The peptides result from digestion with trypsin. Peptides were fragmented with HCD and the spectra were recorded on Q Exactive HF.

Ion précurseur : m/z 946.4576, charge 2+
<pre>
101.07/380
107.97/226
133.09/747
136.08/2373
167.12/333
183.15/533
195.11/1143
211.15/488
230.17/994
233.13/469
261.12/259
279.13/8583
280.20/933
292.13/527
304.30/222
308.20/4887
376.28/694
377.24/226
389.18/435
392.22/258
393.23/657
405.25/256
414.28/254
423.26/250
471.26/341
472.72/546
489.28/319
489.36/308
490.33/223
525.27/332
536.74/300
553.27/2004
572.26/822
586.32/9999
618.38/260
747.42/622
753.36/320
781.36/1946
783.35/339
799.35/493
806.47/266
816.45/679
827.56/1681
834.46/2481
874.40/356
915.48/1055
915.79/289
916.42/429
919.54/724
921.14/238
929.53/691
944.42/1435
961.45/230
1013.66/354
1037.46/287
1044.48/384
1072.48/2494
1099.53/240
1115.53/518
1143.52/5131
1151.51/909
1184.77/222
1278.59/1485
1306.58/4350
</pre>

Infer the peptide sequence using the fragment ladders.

A neutral mass of 1890.901 Da follows from the precursor at m/z 946.4576 with charge 2+.

y ladder as read from the C-terminus, with water plus a proton (19.018) as the base:
y2 279.13: +260.11 = a gap that could be L/I + M(+15.99), or P + Y
y3 392.22: +113.09 = L/I
y5 586.32: +194.10 = a gap that could be G + H, or P + P
Last y ion to MH+: 1305.59 = unidentified residues

From the N-terminus, the b series, with one proton (1.007) as its origin:
b1 393.23: +392.22 = Y with the terminal +229.16
b2 553.27: +160.04 = C(+57.02)
b4 781.36: +228.09 = a gap that could be M + P, or N + N
b5 944.42: +163.06 = Y
b6 1072.48: +128.06 = Q
b7 1143.52: +71.04 = A
b8 1306.58: +163.06 = Y

So far the sequence reads [+229.1629]-YC[+57.0215][228.09]YQAY[194.10]L[260.11], with masses in place of the unread parts. L stands for leucine or isoleucine, which have the same mass.

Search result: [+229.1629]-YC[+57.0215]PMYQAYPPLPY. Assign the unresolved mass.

- PM: calculated 228.093, observed 228.09
- PP: calculated 194.106, observed 194.10
- PY: calculated 260.116, observed 260.11
Whole peptide: calculated 1890.889 Da, measured 1890.901.

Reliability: high
Assignments:
m/z 101.07: imm Q
m/z 136.08: imm Y
m/z 167.12: PP-CO internal
m/z 183.15: PL-CO internal
m/z 195.11: PP internal
m/z 211.15: PL internal
m/z 230.17: whole tag
m/z 261.12: y2-H2O
m/z 279.13: y2
m/z 292.13: YQ internal
m/z 308.20: PPL internal
m/z 392.22: y3
m/z 393.23: b1
m/z 405.25: PPLP internal
m/z 471.26: y4-H2O
m/z 525.27: a2
m/z 553.27: b2
m/z 586.32: y5
m/z 753.36: a4
m/z 781.36: b4
m/z 916.42: a5
m/z 944.42: b5
m/z 1044.48: a6
m/z 1072.48: b6
m/z 1115.53: a7
m/z 1143.52: b7
m/z 1278.59: a8
m/z 1306.58: b8